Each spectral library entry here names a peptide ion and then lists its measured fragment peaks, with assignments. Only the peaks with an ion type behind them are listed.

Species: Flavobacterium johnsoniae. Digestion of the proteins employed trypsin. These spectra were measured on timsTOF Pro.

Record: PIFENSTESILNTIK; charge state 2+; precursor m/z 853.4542
211.141 (0.01) b2
358.209 (0.01) b3
361.244 (0.02) y3
475.294 (0.01) y4
487.251 (0.07) b4
584.267 (0.02) b5-NH3
588.371 (0.03) y5
670.329 (0.02) b6-H2O
688.337 (0.02) b6
788.493 (0.03) y7
789.379 (0.01) b7
901.385 (0.02) b8-NH3
917.530 (0.03) y8
1018.577 (0.02) y9
1100.536 (0.01) b10-H2O
1105.606 (0.08) y10
1219.652 (0.05) y11
1495.760 (0.07) y13
1705.901 (1.00) precursor
Conf.: near certain, 99%

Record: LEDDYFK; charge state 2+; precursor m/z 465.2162
215.138 (0.04) a2
243.134 (0.06) b2
276.170 (0.09) y2-H2O
294.179 (0.26) y2
342.090 (0.17) internal EDD-H2O
360.107 (0.32) internal EDD
394.121 (0.30) internal DDY
457.244 (0.23) y3
473.191 (0.04) b4
523.169 (0.17) internal EDDY
541.189 (0.06) internal DDYF
572.270 (0.09) y4
669.289 (0.03) y5-H2O
687.300 (0.53) y5
798.334 (0.33) y6-H2O
799.311 (0.03) y6-NH3
816.341 (1.00) y6
Conf.: near certain, 99%

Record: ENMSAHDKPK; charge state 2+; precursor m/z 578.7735
226.157 (0.04) y2-H2O
244.166 (0.08) y2
372.260 (0.07) y3
375.137 (0.02) b3
391.718 (0.03) y7++
411.159 (0.03) internal SAHD
457.237 (0.06) y8++
487.288 (0.11) y4
514.260 (0.06) y9++
569.762 (0.39) precursor-H2O++
570.272 (0.36) precursor-NH3++
606.338 (0.03) y5-H2O
624.342 (0.23) y5
670.255 (0.05) b6
695.378 (0.12) y6
782.412 (0.30) y7
785.282 (0.09) b7
913.385 (0.03) b8
913.456 (0.14) y8
1027.510 (0.05) y9
1156.541 (1.00) precursor
Conf.: near certain, 99%